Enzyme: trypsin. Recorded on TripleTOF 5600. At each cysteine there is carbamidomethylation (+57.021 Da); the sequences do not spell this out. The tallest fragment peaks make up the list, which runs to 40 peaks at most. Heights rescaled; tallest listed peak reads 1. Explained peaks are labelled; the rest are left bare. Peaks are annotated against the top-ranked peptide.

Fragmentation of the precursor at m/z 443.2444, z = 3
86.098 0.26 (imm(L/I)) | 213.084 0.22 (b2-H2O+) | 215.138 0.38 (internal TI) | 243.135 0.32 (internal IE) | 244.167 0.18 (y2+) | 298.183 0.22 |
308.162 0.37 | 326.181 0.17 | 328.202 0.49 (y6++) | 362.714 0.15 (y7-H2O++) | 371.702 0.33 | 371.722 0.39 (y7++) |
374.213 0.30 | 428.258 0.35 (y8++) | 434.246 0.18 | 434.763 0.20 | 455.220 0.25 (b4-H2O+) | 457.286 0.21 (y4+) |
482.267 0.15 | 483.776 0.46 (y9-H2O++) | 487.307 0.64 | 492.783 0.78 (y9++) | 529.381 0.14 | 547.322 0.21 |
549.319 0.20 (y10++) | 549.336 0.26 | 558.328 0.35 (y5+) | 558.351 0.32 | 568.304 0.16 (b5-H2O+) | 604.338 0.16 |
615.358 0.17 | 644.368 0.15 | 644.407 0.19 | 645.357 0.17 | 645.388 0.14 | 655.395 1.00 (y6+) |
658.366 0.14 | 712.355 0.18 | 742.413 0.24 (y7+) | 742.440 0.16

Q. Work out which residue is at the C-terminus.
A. Lysine, symbol K.

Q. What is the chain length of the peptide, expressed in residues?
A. A total of 12 residues.

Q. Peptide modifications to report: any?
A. No, there is none to report.

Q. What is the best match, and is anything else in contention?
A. ETIELSPTGRPK
Reliability: 99%

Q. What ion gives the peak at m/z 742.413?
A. It is y7+ at m/z 742.413: the last 7 residues (SPTGRPK), charge 1+.

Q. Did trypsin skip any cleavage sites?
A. Zero.

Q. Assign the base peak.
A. The ion y6+ accounts for m/z 655.395: the last 6 residues (PTGRPK), charge 1+.

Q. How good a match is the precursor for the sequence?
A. The m/z calculates to 443.2454, so the error is -2.2 ppm.